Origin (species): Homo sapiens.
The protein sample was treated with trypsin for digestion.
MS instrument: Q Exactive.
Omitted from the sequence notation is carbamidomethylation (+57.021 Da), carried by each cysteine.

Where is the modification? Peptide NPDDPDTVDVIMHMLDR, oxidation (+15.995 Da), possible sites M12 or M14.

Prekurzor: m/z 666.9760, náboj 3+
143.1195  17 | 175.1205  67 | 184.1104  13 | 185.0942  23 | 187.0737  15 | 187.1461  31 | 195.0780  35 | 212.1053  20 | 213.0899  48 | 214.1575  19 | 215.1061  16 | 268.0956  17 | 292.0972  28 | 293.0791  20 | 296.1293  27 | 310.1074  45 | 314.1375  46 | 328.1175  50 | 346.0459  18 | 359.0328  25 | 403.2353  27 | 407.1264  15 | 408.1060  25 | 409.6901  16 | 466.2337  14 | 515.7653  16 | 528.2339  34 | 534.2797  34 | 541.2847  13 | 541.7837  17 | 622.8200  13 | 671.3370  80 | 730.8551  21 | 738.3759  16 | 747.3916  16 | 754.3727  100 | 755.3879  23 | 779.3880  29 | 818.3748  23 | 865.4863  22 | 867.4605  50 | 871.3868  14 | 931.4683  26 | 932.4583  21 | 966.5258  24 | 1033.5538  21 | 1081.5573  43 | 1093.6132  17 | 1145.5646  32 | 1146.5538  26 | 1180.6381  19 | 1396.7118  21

The observation of y4 at 534.2797 and y5 at 671.3370 is consistent with M12 and inconsistent with M14. M12 is the modified position, so the peptide reads NPDDPDTVDVIM(+15.99)HMLDR.

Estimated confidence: 0.99
Marked peaks: 754.3727 -> y6-CH4SO, 671.3370 -> y5, 175.1205 -> y1, 328.1175 -> int PDD, 867.4605 -> y7-CH4SO, 314.1375 -> int PDT, 310.1074 -> b3-NH3, 1081.5573 -> y9-CH4SO, 195.0780 -> b2-NH3, 534.2797 -> y4, 528.2339 -> int PDTVD, 1145.5646 -> y9, 779.3880 -> y13++, 296.1293 -> int PDT-H2O, 403.2353 -> y3, 931.4683 -> y7, 966.5258 -> y8-CH4SO, 818.3748 -> y6, 730.8551 -> y12++, 1396.7118 -> y12-CH4SO, 212.1053 -> b2, 515.7653 -> y8++, 409.6901 -> y6++, 466.2337 -> y7++, 622.8200 -> y10++, 184.1104 -> a2